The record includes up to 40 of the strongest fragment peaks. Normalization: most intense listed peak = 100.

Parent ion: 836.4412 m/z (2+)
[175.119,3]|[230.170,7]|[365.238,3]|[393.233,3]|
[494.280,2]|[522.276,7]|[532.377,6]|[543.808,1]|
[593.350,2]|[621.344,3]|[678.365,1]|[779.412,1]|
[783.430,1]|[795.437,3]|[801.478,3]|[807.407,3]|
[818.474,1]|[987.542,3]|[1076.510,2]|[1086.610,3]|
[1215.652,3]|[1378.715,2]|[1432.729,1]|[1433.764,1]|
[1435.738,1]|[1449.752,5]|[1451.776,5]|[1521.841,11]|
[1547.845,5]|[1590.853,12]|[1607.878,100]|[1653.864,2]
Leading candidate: (+229.16)-YEVGEGM(+15.99)EK(+229.16)R
Assignment confidence: 99%
Formula: C66[13C]8H120N16[15N]2O23S; Theoretical neutral mass: 1670.8704 Da; Precursor error: -1.5 ppm; Intensity explained: 27%; Cleavages seen: 7 of 9; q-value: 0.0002; Protein: Elongation factor Ts (tsf, P64054); Protein positions: 271-280; Protein's organism: Staphylococcus aureus
Annotation: 175.12 = y1; 230.17 = cleaved tag; 365.24 = a1; 393.23 = b1; 494.28 = a2; 522.28 = b2; 532.38 = y2; 593.35 = a3; 621.34 = b3; 678.37 = b4; 779.41 = a5; 801.48 = y5-CH4SO; 807.41 = b5; 987.54 = y7-CH4SO; 1076.51 = b8-CH4SO; 1086.61 = y8-CH4SO; 1215.65 = y9-CH4SO; 1433.76 = b9-CH4SO

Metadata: Organism: Staphylococcus aureus. Recorded for this sample: tmt mix: ticagrelor doses and temperatures (2D thermal proteome profiling). The sample was digested using trypsin. The mass spectrometer was Q Exactive.